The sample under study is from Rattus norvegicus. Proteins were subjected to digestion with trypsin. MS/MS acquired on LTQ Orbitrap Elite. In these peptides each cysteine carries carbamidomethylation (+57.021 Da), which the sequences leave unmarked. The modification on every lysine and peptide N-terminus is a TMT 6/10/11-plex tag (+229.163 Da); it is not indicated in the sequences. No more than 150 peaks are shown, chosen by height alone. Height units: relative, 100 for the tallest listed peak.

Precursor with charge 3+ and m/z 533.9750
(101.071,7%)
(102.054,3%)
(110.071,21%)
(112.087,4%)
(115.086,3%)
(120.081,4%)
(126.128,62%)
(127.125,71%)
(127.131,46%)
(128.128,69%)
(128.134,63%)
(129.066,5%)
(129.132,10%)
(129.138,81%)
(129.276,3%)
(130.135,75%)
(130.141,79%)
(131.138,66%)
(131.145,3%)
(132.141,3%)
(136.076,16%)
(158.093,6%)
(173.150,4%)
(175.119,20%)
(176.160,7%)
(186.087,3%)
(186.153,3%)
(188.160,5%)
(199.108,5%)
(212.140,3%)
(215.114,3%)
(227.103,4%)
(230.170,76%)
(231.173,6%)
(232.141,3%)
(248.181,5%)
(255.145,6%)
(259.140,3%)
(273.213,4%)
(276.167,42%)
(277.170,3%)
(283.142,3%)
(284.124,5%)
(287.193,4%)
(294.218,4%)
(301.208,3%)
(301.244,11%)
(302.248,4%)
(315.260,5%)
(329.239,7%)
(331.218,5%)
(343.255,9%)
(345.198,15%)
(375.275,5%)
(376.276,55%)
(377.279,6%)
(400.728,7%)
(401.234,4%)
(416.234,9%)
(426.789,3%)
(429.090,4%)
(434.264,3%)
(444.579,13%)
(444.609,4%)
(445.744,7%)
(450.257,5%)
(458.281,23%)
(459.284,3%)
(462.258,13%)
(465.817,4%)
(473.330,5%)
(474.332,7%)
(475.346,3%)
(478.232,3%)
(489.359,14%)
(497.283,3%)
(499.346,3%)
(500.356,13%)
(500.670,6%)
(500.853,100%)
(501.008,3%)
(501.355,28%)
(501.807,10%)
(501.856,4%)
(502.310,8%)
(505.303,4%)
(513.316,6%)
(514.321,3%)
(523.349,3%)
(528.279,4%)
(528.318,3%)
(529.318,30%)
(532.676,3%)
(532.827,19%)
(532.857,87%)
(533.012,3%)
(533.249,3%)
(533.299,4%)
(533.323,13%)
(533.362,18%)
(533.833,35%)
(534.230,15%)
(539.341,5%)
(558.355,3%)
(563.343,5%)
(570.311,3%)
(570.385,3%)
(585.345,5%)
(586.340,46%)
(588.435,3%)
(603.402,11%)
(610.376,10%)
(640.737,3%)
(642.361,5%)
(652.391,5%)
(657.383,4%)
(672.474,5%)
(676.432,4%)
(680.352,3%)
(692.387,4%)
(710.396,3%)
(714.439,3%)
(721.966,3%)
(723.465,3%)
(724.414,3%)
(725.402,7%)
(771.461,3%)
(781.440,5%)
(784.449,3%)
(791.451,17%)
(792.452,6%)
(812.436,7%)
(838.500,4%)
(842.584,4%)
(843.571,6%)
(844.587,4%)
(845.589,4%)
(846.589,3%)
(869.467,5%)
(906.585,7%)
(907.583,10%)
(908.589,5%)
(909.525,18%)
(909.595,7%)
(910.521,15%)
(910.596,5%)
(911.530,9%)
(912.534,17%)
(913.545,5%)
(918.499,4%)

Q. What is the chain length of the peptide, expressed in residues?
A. Residues: 11.

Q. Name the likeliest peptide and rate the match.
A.
- DALGPEGQNIK: 99%

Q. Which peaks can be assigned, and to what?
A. 101.071 is immonium Q, 102.054 is immonium E, 126.128 is tag reporter, 127.125 is tag reporter, 127.131 is tag reporter, 128.128 is tag reporter, 128.134 is tag reporter, 129.132 is tag reporter, 129.138 is tag reporter, 130.135 is tag reporter, 130.141 is tag reporter, 131.138 is tag reporter, 131.145 is tag reporter, 132.141 is tag reporter 13C, 230.170 is tag ion, 231.173 is tag ion 13C, 284.124 is internal GPE, 345.198 is b1, 376.276 is y1, 377.279 is y1 13C, 416.234 is b2, 450.257 is y6-H2O 2+, 489.359 is y2, 529.318 is b3, 586.340 is b4, 603.402 is y3, 714.439 is y4-NH3, 771.461 is y5-NH3, 812.436 is b6